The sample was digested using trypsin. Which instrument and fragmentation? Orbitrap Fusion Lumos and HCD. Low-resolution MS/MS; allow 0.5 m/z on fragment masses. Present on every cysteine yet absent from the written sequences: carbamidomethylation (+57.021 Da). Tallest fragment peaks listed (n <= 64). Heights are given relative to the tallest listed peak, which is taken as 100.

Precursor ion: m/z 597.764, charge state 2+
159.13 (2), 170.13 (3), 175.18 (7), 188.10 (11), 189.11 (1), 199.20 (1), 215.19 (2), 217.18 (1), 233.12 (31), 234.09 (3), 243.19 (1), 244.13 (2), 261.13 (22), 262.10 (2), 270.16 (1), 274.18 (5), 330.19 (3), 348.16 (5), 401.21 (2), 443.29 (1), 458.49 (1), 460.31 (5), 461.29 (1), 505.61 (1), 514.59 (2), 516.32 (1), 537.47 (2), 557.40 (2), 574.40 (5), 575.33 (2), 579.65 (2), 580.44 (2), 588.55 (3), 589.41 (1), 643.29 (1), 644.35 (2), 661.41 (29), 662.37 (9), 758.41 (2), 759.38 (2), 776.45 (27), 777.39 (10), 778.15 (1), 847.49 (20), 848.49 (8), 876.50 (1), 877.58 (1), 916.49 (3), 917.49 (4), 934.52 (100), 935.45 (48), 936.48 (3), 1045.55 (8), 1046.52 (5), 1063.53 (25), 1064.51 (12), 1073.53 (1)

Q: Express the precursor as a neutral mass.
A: M = (m/z − 1.00728) × 2 = 1193.513 Da.

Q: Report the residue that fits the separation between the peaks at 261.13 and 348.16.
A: The difference is 87.03, which corresponds to serine (S), residue mass 87.03.

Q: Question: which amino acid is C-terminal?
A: Arginine, written R.

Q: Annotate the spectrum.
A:
175.18	y1 +R
274.18	y2 +V
460.31	y3 +W
574.40	y4 +N
661.41	y5 +S
776.45	y6 +D
847.49	y7 +A
934.52	y8 +S
1063.53	y9 +E
261.13	b2 +ME
348.16	b3 +S
916.49	y8-H2O
917.49	y8-NH3
1045.55	y9-H2O
330.19	b3-H2O
233.12	a2
159.13	imm W
461.29	y3 isotope
575.33	y4 isotope
662.37	y5 isotope
777.39	y6 isotope
848.49	y7 isotope
935.45	y8 isotope
1064.51	y9 isotope

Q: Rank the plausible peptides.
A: MESADSNWVR
P(correct): 99%
Competing matches: nothing close

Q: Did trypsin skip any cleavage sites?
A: It has none.

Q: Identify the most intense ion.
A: The identity of the m/z 934.52 peak is y8: the last 8 residues (SADSNWVR), charge 1+.

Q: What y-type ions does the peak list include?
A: y1, y2, y3, y4, y5, y6, y7, y8 and y9.